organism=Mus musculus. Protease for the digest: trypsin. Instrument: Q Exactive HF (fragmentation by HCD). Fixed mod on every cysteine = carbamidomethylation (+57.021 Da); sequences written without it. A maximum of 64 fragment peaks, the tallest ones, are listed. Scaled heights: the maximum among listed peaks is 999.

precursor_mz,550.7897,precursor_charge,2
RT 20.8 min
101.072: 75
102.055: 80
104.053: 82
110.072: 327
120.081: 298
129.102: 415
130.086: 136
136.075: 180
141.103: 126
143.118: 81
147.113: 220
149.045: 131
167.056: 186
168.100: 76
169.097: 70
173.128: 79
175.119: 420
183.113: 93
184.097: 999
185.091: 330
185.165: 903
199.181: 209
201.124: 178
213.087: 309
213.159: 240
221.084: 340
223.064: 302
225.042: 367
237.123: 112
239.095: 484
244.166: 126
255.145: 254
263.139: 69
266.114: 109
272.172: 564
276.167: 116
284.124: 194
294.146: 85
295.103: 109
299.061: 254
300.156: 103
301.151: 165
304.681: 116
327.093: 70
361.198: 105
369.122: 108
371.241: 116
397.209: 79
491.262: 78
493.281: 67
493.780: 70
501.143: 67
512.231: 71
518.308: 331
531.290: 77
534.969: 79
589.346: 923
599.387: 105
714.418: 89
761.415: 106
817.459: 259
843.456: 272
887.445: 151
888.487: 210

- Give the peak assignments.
  175.12: y1
272.17: y2
371.24: y3
518.31: y4
589.35: y5
817.46: y6
888.49: y7
493.28: y8^2+
213.09: b2
284.12: b3
512.23: b4
255.15: y2-NH3
266.11: b3-H2O
185.09: a2
397.21: int(PAK(+100.02))
120.08: F immonium
493.78: y8^2+ M+1

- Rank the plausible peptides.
  DPAK(+100.02)AFVPR
ID confidence: high

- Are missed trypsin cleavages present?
  Missed cleavages: none.